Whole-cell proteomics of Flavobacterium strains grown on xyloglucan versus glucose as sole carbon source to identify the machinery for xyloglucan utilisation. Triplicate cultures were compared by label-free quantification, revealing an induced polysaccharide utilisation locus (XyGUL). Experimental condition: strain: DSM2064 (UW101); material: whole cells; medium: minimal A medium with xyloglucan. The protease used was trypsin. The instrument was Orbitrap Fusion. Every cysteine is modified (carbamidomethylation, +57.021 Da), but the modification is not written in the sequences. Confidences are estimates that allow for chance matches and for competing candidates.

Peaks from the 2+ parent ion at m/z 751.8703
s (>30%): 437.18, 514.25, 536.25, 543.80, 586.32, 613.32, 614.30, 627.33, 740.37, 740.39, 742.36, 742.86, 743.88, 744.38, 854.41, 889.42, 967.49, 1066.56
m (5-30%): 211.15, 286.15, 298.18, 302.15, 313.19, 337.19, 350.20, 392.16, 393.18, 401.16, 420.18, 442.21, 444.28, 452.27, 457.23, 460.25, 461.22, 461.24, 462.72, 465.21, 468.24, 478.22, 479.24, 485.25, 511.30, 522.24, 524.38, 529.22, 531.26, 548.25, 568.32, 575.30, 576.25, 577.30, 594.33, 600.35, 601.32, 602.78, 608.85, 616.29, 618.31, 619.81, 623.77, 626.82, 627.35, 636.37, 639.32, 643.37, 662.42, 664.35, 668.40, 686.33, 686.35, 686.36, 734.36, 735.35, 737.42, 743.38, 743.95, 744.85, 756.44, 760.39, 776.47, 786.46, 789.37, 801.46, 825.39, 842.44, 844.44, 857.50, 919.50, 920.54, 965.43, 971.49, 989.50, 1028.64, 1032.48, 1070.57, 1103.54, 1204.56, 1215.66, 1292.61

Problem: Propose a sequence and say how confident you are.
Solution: SYWVINYLDMAK (almost certain)

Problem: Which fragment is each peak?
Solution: 536.25 -> b4, 437.18 -> b3, 967.49 -> y8, 854.41 -> y7, 1066.56 -> y9, 740.37 -> y6, 742.86 -> p-H2O^2+, 577.30 -> y5, 618.31 -> y10-NH3^2+, 626.82 -> y10^2+

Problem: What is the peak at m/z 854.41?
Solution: The ion y7 gives the peak at m/z 854.41; it corresponds to the last 7 residues (NYLDMAK), charge 1+.